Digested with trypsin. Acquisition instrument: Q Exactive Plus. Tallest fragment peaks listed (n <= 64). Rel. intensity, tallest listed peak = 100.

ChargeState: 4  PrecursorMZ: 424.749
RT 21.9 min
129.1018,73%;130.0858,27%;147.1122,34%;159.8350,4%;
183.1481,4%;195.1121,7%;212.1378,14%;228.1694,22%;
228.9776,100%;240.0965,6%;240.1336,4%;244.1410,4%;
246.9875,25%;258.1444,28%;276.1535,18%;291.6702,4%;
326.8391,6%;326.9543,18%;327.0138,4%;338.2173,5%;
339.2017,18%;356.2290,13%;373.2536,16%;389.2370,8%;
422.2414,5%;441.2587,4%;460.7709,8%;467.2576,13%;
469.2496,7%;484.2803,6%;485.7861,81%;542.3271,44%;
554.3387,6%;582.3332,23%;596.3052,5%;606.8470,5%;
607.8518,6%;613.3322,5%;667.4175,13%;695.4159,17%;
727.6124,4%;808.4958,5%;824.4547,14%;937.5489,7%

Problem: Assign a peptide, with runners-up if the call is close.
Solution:
  KVQQELSRPQILEK | 0.99

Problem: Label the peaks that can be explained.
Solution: 485.7861 -> y8²⁺, 129.1018 -> y1-H2O, 542.3271 -> y9²⁺, 147.1122 -> y1, 258.1444 -> y2-H2O, 130.0858 -> y1-NH3, 228.1694 -> b2, 276.1535 -> y2, 339.2017 -> b3-NH3, 467.2576 -> b4-NH3, 356.2290 -> b3, 389.2370 -> y3, 469.2496 -> internal-SRPQ, 484.2803 -> b4, 596.3052 -> b5-NH3, 613.3322 -> b5, 606.8470 -> y10²⁺, 338.2173 -> b3-H2O, 244.1410 -> internal-SR

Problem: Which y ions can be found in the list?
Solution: y1, y2, y3, y8, y9 and y10.